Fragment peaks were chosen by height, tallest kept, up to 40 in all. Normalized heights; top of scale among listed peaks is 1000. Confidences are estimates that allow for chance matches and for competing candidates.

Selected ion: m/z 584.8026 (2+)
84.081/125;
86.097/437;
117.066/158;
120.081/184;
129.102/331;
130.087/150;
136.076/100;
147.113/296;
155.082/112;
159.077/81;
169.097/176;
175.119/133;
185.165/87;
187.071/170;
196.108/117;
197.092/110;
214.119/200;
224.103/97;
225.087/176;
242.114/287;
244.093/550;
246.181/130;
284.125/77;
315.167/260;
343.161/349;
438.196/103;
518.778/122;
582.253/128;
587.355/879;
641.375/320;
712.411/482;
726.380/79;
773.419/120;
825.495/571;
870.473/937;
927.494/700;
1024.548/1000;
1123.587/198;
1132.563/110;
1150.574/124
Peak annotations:
| m/z | ion |
|---|---|
| 147.113 | y1 |
| 246.181 | y2 |
| 587.355 | y5 |
| 773.419 | y7 |
| 870.473 | y8 |
| 927.494 | y9 |
| 1024.548 | y10 |
| 242.114 | b2 |
| 582.253 | b6 |
| 129.102 | y1-H2O |
| 130.087 | y1-NH3 |
| 224.103 | b2-H2O |
| 117.066 | a1 |
| 214.119 | a2 |
| 155.082 | PG internal |
| 159.077 | GE-CO internal |
| 187.071 | GE internal |
| 284.125 | PGE internal |
| 438.196 | PGPGE internal |
| 84.081 | imm K-NH3 |
| 120.081 | imm F |
Plausible peptides:
#1 (cam)-SPGPGEPPFVK - 80%
#2 something else - 20%

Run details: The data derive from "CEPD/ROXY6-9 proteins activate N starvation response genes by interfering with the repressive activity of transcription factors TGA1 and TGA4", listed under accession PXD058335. Organism(s): Arabidopsis thaliana. Sample details: strain: Col-0; material: root; treatment: biotin 150 µM, 1 h; extract: streptavidin pull-down of biotinylated proteins. Proteolytic enzyme: trypsin. Mass spectrometer: Q Exactive HF. These are deconvoluted peaks, so an ion of higher charge, the precursor included, can appear at its 1+ m/z.